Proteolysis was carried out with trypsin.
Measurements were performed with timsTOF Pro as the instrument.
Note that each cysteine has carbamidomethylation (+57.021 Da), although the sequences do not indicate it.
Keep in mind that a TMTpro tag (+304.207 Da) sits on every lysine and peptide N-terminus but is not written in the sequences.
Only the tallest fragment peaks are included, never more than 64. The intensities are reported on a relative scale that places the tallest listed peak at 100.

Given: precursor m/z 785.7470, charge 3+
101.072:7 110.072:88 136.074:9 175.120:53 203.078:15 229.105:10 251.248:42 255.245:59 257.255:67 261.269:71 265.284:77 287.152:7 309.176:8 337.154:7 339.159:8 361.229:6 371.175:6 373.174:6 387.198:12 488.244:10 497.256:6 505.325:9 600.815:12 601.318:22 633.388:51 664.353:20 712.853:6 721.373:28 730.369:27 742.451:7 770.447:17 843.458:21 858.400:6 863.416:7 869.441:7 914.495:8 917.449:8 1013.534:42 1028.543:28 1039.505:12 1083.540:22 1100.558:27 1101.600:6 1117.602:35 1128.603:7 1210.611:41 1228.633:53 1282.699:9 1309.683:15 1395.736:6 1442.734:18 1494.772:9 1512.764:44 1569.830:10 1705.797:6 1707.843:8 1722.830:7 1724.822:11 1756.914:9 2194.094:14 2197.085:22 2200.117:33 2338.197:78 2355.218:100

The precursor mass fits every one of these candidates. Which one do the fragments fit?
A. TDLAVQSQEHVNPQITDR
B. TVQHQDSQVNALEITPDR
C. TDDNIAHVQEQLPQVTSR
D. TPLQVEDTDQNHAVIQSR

Chosen: B (TVQHQDSQVNALEITPDR). The number of matched b and y ions is 1 for A, 17 for B, 1 for C and 1 for D.

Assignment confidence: 99%
Interpreted peaks:
- y1, 175.120
- y3, 387.198
- y4, 488.244
- y6, 730.369
- y7, 843.458
- y8, 914.495
- y9, 1028.543
- y15, 1722.830
- b2, 505.325
- b3, 633.388
- b4, 770.447
- b6, 1013.534
- b7, 1100.558
- b8, 1228.633
- b9(2+), 664.353
- b10(2+), 721.373
- b11, 1512.764
- y15-17, 1705.797
- y16-17(2+), 917.449
- b7-17, 1083.540
- b8-18, 1210.611
- b9-18, 1309.683
- b10-17(2+), 712.853
- b11-18, 1494.772
- b13-17(2+), 869.441
- a4, 742.451
- parent, 2355.218
- imm(Q), 101.072
- imm(H), 110.072